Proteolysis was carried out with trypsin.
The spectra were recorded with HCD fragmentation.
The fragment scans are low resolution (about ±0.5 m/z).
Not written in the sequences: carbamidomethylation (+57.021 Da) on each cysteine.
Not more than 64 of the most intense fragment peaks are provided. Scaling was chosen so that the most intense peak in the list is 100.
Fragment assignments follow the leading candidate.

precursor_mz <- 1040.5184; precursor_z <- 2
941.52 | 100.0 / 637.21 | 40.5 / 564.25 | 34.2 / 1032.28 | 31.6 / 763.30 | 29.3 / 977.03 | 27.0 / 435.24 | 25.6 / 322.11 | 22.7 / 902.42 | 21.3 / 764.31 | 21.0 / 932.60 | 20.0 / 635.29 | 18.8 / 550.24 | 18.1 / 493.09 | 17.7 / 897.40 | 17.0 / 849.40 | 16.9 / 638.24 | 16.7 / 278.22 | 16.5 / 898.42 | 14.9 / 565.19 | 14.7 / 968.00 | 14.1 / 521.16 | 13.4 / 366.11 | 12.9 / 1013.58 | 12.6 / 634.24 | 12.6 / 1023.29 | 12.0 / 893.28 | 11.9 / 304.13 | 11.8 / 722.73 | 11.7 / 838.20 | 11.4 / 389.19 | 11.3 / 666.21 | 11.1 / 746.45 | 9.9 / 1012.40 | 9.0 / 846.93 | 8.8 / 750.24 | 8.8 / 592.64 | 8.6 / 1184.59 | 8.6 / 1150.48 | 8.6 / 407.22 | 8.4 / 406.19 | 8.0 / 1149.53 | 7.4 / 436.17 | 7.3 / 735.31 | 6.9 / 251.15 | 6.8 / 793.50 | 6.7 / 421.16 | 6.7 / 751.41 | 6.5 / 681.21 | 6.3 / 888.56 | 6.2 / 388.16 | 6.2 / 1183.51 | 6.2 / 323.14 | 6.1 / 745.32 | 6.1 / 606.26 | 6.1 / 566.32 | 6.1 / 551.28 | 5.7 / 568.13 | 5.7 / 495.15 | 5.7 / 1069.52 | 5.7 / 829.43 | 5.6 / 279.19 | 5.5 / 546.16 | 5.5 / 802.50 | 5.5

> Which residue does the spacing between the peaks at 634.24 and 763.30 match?
Difference 129.06, in line with glutamate (E) (residue mass 129.04).

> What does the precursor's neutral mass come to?
Neutral mass = 2 × (m/z − 1.00728) = 2079.022 Da.

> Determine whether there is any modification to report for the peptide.
No, there is none to report.

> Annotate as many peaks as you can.
y(6) at 637.21; prec-NH3++ at 1032.28; b(7) at 763.30; y(5) at 550.24; y(4) at 493.09; y(8) at 897.40; y(6) iso1 at 638.24; b(5) at 521.16; b(4)-H2O at 366.11; b(6) at 634.24; y(3)-NH3 at 389.19; y(9) at 1012.40; y(7) at 750.24; y(3) at 406.19; y(10) at 1149.53; a(7) at 735.31; y(3)-H2O at 388.16; b(11) at 1183.51; b(7)-H2O at 745.32; a(6) at 606.26; y(5) iso1 at 551.28

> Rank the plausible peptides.
KAPSHLEPAHDFISGSQMK
Confidence in the match: high, 99%

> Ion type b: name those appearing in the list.
b5, b6, b7 and b11.

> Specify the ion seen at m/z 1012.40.
At m/z 1012.40: y(9), corresponding to the last 9 residues (DFISGSQMK), charge 1+.

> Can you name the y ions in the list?
y3, y4, y5, y6, y7, y8, y9 and y10.

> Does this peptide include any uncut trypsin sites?
The number of missed sites is 1: after K1.